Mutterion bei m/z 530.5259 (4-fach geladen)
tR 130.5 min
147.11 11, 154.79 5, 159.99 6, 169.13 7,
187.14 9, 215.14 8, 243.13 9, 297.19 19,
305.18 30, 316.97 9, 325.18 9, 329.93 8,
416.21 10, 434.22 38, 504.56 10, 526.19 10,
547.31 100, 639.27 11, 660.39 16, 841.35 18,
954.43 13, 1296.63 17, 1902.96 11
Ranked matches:
#1 AGTLIMALHDASDYLLESAK - 0.90
Calculated mass: 2118.0667 Da; Intensity explained: 65%; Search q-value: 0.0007; Protein: Ceramide synthase 2 (Cers2, Q924Z4); Position in protein: 231-250; Species: Mus musculus; Precursor neutral mass: 2118.074 Da; Order taken from the database: A1-D13, S18-A19
Peak annotations: y1 147.11 | y3 305.18 | y4 434.22 | y5 547.31 | y6 660.39 | b13 1296.63 | y4-H2O 416.21 | b4-H2O 325.18 | internal-TL-CO 187.14 | internal-TL 215.14

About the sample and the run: The sample derives from Mus musculus. Experimental condition: strain: 4T1; tumor type: breast cancer; extract: membrane-enriched fraction. Protein cleavage by trypsin. Note that the data were acquired on Q Exactive with HCD fragmentation.